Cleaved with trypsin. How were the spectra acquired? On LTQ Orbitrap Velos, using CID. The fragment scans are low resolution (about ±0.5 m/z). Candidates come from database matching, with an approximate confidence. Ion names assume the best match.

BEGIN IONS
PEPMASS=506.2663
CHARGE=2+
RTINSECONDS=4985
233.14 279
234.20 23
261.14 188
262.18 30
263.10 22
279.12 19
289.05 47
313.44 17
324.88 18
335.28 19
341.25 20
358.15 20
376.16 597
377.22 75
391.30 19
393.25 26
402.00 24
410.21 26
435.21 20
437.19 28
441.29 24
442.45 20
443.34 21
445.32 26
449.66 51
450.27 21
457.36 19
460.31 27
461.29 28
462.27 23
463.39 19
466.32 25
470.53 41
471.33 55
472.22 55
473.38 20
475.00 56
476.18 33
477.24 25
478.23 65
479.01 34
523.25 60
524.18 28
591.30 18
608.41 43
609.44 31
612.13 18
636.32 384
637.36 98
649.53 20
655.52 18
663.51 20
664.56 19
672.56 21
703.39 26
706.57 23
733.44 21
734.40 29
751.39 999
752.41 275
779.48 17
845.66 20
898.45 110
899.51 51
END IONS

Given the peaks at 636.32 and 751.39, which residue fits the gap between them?
For a gap of 115.07, the match is aspartate (D), with residue mass 115.03.

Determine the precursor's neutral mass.
By the relation M = (m/z − 1.00728) × 2, M is 1010.518 Da.

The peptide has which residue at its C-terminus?
Residue: arginine (R).

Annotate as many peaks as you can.
y2 at 289.05, y5 at 636.32, y6 at 751.39, y7 at 898.45, b2 at 261.14, b4 at 523.25, y4-H2O at 471.33, y4-NH3 at 472.22, y6-H2O at 733.44, y6-NH3 at 734.40, a2 at 233.14, y3 or b3 at 376.16, y4-NH3 13C at 473.38, b4 13C at 524.18, y5 13C at 637.36, y6 13C at 752.41, y7 13C at 899.51

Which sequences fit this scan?
IFDFLSNR
Confidence: almost certain, 99%
Next best: nothing close

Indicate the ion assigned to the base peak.
m/z 751.39 corresponds to y6, i.e. the last 6 residues (DFLSNR), charge 1+.

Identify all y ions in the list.
y2, y5, y6 and y7.

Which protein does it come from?
Uncharacterized protein (mhp583, Q5ZZX4, Mesomycoplasma hyopneumoniae), residues 215 to 222 (shared; other genes: 1).

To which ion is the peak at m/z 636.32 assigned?
Peak at m/z 636.32, assigned y5: the last 5 residues (FLSNR), charge 1+.